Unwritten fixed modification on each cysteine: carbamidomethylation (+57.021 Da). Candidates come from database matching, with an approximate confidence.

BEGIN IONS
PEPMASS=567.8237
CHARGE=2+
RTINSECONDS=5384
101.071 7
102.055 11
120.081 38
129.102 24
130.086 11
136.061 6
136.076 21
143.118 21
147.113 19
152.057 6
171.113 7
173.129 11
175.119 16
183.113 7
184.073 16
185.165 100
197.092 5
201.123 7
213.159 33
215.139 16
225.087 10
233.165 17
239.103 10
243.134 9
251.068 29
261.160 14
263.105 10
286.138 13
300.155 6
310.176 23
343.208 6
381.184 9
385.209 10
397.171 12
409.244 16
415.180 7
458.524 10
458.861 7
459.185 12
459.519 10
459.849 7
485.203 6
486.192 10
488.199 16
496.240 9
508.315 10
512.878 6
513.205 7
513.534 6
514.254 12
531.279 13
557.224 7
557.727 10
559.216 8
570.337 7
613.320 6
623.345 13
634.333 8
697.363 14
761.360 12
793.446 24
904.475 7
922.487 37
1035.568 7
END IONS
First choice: VLEGLDVVYK (99%)
Mods: none
Molecular formula: C53H87N11O16
Calculated monoisotopic mass: 1133.6332 Da
Precursor error: -0.3 ppm
Explained intensity: 44%
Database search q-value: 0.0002
Precursor neutral mass: 1133.633 Da
Stretches of unproven order: G4-L5
Assignments: 185.165 [a2]; 922.487 [y8]; 213.159 [b2]; 129.102 [y1-H2O]; 793.446 [y7]; 310.176 [y2]; 136.076 [Y immonium]; 147.113 [y1]; 409.244 [y3]; 623.345 [y5]; 286.138 [GLD internal]; 102.055 [E immonium]; 130.086 [y1-NH3]; 385.209 [GLDV internal]; 508.315 [y4]; 1035.568 [y9]; 904.475 [y8-H2O]; 415.180 [EGLD internal]; 300.155 [LEG internal]

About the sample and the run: The sample comes from Chlorella vulgaris. Conditions of this sample: material: whole cells; treatment: spark discharge; extract: pellet; time: directly processed. Digestion protease: trypsin. Spectra were recorded on Q Exactive using HCD fragmentation.